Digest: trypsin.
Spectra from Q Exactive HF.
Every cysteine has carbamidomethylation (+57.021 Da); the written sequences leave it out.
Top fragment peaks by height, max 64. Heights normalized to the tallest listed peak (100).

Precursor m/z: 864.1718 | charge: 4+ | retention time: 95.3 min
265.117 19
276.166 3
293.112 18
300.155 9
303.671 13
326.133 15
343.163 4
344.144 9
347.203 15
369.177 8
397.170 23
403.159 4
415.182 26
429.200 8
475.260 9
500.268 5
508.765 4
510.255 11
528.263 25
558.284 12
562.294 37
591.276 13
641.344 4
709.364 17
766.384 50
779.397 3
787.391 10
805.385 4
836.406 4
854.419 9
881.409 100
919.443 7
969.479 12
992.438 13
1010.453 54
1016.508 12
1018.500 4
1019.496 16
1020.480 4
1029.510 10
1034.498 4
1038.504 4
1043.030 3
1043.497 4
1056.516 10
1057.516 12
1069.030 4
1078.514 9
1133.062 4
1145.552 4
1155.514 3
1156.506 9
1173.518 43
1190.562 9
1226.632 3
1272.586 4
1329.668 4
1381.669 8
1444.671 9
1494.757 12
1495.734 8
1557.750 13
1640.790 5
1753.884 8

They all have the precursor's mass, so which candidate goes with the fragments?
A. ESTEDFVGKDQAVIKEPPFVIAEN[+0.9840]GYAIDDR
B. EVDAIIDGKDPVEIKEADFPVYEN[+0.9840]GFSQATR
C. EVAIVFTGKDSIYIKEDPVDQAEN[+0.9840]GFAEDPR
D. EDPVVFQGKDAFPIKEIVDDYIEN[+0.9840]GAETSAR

Choose B, EVDAIIDGKDPVEIKEADFPVYEN[+0.9840]GFSQATR. b and y ion matches: 0 for A, 19 for B, 1 for C and 0 for D.

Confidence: near certain, 99%
Annotated peaks: {"internal-YE-CO": 265.12, "y2": 276.17, "internal-YE": 293.11, "internal-DAI": 300.16, "b3-H2O": 326.13, "b3": 344.14, "y3": 347.20, "b4-H2O": 397.17, "b4": 415.18, "y4": 475.26, "a5": 500.27, "b5-H2O": 510.26, "b5": 528.26, "y5": 562.29, "b6": 641.34, "y6": 709.36, "y7": 766.38, "y8": 881.41, "b18(2+)": 969.48, "y9-H2O": 992.44, "y9": 1010.45, "b19-NH3(2+)": 1034.50, "b10-H2O": 1038.50, "b19(2+)": 1043.03, "b10": 1056.52, "b10 iso1": 1057.52, "y10-H2O": 1155.51, "y10-NH3": 1156.51, "y10": 1173.52, "y21-H2O(2+)": 1190.56, "y11": 1272.59, "b13": 1381.67, "b14": 1494.76}